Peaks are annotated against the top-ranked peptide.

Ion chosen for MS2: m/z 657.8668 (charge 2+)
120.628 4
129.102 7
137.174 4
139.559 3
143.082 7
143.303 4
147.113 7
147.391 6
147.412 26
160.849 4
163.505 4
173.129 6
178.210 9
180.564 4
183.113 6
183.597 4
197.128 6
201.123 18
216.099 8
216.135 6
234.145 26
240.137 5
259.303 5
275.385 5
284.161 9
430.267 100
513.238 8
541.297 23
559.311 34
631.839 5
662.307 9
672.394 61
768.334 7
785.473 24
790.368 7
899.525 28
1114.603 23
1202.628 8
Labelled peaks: 430.27 [y4], 672.39 [y6], 559.31 [y5], 899.53 [y8], 234.15 [y2], 785.47 [y7], 1114.60 [y10], 541.30 [y5-H2O], 201.12 [b2], 284.16 [b3-H2O], 513.24 [b5-NH3], 216.10 [internal-TN], 147.11 [y1], 129.10 [y1-H2O], 173.13 [a2], 216.14 [y2-H2O], 183.11 [b2-H2O], 197.13 [internal-PV]
Sequence: LSTNNLIEPVSK - very strong, 99%
Mods: none; Formula: C57H99N15O20; Error: -0.0 ppm; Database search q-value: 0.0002; Precursor neutral mass: 1313.719 Da

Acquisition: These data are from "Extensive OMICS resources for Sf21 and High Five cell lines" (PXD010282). The study covers Spodoptera frugiperda and Trichoplusia ni. Sample details: strain: High Five; material: cells; extract: tryptic peptides, high pH reversed-phase prefractionated; method: MaxQuant Andromeda peak list, HCD FTMS. Cleaved with trypsin. The software merged each recognised isotope cluster into one peak at charge 1.